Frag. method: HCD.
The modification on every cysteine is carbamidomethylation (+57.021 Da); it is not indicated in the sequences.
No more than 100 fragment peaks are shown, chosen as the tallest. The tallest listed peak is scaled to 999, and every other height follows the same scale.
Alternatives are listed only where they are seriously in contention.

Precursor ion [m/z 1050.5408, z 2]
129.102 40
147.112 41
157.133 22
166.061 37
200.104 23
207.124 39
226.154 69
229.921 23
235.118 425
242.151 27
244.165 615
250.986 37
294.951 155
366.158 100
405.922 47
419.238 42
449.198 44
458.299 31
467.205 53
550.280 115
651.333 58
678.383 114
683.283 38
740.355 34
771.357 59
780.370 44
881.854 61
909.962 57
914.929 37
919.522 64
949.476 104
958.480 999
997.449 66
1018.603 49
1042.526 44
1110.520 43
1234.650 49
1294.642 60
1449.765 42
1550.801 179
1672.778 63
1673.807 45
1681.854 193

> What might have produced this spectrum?
AIPHMTSENTVLQGYTIPK, almost certain

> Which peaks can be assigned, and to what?
y17^2 at 958.480, y2 at 244.165, PH internal at 235.118, y15 at 1681.854, y14 at 1550.801, b5 at 550.280, y6 at 678.383, y17-18^2 at 949.476, PHM internal at 366.158, y2-18 at 226.154, y8 at 919.522, b12 at 1294.642, b6 at 651.333, y16^2 at 909.962, PHMT internal at 467.205, y9 at 1018.603, y13 at 1449.765, b4 at 419.238, y1 at 147.112, y1-18 at 129.102, PH-28 internal at 207.124, PHMTSE internal at 683.283, b14^2 at 740.355, y4 at 458.299, LQ internal at 242.151, a2 at 157.133

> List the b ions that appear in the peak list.
b4, b5, b6, b12 and b14.

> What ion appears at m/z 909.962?
The peak at m/z 909.962 belongs to y16^2, i.e. the last 16 residues (HMTSENTVLQGYTIPK), charge 2+.

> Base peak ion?
The identity of the m/z 958.480 peak is y17^2: the last 17 residues (PHMTSENTVLQGYTIPK), charge 2+.

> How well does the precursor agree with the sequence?
We calculate m/z 1050.5433, so the error is -2.4 ppm.